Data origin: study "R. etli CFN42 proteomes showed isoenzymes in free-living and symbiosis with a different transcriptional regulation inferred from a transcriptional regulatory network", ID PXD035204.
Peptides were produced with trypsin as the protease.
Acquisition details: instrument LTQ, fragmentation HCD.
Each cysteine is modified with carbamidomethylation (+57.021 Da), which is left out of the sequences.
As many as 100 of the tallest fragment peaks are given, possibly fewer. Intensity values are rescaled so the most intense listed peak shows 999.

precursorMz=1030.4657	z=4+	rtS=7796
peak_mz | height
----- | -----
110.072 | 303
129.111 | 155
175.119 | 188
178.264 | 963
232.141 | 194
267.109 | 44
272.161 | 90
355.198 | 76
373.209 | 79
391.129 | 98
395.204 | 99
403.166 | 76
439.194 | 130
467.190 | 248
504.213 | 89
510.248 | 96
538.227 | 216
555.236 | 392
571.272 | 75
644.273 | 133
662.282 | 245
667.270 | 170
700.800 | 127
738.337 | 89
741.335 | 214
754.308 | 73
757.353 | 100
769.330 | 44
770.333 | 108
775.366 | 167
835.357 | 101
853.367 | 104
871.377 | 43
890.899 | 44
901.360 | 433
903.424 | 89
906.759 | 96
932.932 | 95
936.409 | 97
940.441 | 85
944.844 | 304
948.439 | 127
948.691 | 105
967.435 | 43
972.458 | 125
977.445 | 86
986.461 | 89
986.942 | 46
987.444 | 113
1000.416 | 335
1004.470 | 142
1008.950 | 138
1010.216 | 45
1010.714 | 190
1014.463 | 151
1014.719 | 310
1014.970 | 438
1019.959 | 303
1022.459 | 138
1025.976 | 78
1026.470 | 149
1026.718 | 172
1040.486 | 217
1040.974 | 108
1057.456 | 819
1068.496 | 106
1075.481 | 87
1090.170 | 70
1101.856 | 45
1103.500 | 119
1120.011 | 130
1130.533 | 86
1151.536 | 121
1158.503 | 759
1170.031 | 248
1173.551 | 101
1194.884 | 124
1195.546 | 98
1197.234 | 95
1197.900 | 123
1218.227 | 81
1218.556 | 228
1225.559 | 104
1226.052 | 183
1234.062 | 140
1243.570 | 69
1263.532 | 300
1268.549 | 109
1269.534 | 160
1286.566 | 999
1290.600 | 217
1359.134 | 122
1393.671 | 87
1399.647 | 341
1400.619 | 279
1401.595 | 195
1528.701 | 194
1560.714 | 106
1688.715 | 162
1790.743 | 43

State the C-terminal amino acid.
It is arginine (R).

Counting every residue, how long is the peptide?
36 residues in total.

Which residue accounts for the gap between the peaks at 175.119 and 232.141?
The spacing comes out at 57.022. That corresponds to glycine (G), residue mass 57.021.

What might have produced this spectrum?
{"AEEHAESVM(ox)PGFTHLQTAQPVTFGHHCMAYVEMFGR": "99%"}

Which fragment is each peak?
ion	m/z
Imm-H	110.072
y1	175.119
y2	232.141
a4	439.194
b4	467.190
y4	510.248
b5	538.227
b6	667.270
y11 2+	700.800
b7	754.308
y12 2+	769.330
b14 2+	770.333
b8-H2O	835.357
b8	853.367
y14 2+	871.377
b16 2+	890.899
b9-CH4SO	936.409
y8	972.458
parent-CH4SO 4+	1014.463
parent-CH4SO 4+ isotope	1014.719
parent-CH4SO 4+ 2nd isotope	1014.970
y17 2+	1019.959
y27 3+	1040.486
b19 2+	1040.974
y18-NH3 2+	1075.481
y9	1103.500
y30 3+	1151.536
y20 2+	1170.031
y32 3+	1218.227
y32 3+ isotope	1218.556
y21-NH3 2+	1225.559
y21-NH3 2+ isotope	1226.052
y21 2+	1234.062
y10	1263.532
y22 2+	1290.600
y23 2+	1359.134

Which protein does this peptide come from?
Argininosuccinate lyase (argH, Q2K3P2), residues 153 to 188.